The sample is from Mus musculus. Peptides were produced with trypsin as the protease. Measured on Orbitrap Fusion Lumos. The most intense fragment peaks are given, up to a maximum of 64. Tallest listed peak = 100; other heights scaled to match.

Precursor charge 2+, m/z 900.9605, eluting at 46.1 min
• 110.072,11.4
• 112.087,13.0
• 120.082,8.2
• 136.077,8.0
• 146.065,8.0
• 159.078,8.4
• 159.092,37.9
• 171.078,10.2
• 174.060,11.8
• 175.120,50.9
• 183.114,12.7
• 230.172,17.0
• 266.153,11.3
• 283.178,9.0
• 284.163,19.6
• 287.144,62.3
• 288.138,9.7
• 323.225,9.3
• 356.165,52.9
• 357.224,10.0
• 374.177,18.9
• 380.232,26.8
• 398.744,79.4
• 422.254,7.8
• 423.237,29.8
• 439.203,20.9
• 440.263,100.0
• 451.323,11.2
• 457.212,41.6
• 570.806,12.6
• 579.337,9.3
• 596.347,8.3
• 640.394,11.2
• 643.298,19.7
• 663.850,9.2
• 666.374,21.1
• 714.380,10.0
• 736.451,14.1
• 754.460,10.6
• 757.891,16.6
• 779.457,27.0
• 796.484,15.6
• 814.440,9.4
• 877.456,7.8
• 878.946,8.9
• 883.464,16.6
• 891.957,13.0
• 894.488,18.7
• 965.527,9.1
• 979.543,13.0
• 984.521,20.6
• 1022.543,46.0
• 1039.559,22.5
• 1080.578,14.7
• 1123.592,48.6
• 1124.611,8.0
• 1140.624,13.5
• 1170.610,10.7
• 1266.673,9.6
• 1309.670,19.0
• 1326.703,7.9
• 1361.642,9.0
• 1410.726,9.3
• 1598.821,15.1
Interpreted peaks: y(1) 175.120, y(4) 440.263, y(7) 796.484, y(10) 1039.559, y(11) 1140.624, y(11)^2+ 570.806, y(12) 1326.703, y(12)^2+ 663.850, y(13)^2+ 714.380, y(14)^2+ 757.891, y(15)^2+ 814.440, b(1) 174.060, b(2) 287.144, b(3) 374.177, b(12) 1361.642, y(4)-H2O 422.254, y(4)-NH3 423.237, y(5)-NH3 579.337, y(6)-NH3 666.374, y(7)-NH3 779.457, y(8)-NH3 894.488, y(9)-NH3 965.527, y(10)-NH3 1022.543, y(11)-NH3 1123.592, y(12)-NH3 1309.670, y(13)-NH3 1410.726, b(3)-H2O 356.165, b(4)-H2O 457.212, b(5)-H2O 643.298, a(1) 146.065, prec-H2O^2+ 891.957, int(TG) 159.078, int(PPA) 266.153, int(TW) 288.138, int(ISR) 357.224, R-NH3 immonium 112.087, W immonium 159.092
Best candidate: [+42.0106]-MLSTWTGADISRPPAR
Confidence in the match: confident
PTMs: acetylation on the N-terminus; Theoretical neutral mass: 1799.8989 Da; From protein: Transporter (Slc6a1, A0A991EPK0); Species: Mus musculus; Neutral mass: 1799.906 Da